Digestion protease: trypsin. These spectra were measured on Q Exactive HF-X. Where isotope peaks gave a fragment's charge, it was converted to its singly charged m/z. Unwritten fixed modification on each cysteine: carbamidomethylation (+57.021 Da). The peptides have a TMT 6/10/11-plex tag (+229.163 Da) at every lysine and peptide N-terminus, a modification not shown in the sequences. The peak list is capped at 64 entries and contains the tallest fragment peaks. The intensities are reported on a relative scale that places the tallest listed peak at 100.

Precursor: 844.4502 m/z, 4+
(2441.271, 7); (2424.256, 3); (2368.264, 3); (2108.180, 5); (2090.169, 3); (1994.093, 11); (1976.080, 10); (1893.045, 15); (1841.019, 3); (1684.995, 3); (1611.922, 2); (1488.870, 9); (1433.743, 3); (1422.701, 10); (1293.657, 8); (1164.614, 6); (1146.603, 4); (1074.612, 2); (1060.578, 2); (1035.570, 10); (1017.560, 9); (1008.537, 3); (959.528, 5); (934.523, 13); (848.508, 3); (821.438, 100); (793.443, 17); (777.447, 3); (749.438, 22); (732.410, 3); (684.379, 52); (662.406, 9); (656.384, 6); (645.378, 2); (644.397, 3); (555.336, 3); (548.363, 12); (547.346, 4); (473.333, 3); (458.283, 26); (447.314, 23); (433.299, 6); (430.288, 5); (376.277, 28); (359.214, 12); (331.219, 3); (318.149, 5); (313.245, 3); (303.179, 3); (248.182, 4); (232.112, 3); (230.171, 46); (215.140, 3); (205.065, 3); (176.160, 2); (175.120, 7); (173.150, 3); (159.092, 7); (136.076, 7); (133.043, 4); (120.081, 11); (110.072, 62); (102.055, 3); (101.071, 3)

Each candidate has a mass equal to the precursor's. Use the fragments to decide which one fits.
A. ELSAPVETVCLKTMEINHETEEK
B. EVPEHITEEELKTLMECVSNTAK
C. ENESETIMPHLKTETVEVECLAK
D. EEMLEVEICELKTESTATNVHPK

B
b and y ion matches: 2 for A, 20 for B, 3 for C and 3 for D.

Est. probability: 0.99
Annotated peaks:
imm(E): 102.055
imm(H): 110.072
imm(C(cam)): 133.043
internal IT: 215.140
tag ion: 230.171
a1+: 331.219
b1+: 359.214
y1+: 376.277
a2+: 430.288
y2+: 447.314
b2+: 458.283
y3+: 548.363
b3+: 555.336
y4-H2O+: 644.397
y4-NH3+: 645.378
a4+: 656.384
y4+: 662.406
b4+: 684.379
y5-NH3+: 732.410
y5+: 749.438
a5+: 793.443
b5+: 821.438
y6+: 848.508
b6+: 934.523
y7+: 1008.537
b7-H2O+: 1017.560
b7+: 1035.570
b8-H2O+: 1146.603
b8+: 1164.614
b9+: 1293.657
b10+: 1422.701
b12+: 1893.045
b13-H2O+: 1976.080
b13+: 1994.093
y17-NH3+: 2424.256
y17+: 2441.271